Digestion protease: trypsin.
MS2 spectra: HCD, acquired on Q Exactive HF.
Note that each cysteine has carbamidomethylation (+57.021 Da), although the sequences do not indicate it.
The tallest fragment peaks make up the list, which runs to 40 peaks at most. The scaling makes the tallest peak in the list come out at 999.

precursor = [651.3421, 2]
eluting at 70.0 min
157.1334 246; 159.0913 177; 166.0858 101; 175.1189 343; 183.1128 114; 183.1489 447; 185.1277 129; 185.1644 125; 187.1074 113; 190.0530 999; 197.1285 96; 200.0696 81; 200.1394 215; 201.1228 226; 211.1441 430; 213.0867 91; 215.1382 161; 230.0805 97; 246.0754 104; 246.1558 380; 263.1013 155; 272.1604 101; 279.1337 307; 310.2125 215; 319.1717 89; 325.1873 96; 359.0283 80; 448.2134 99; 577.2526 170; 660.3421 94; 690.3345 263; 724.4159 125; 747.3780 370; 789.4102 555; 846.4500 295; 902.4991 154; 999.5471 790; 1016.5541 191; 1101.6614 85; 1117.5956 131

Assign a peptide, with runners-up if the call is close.
(ac)-M(ox)IPIVIEESGR
ID confidence: 99%

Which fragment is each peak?
y_1: 175.1189
b_1: 190.0530
int. PIV: 310.2125
y_3: 319.1717
y_4: 448.2134
y_5: 577.2526
y_6: 690.3345
y_7: 789.4102
y_8: 902.4991
y_9: 999.5471

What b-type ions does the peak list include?
b1.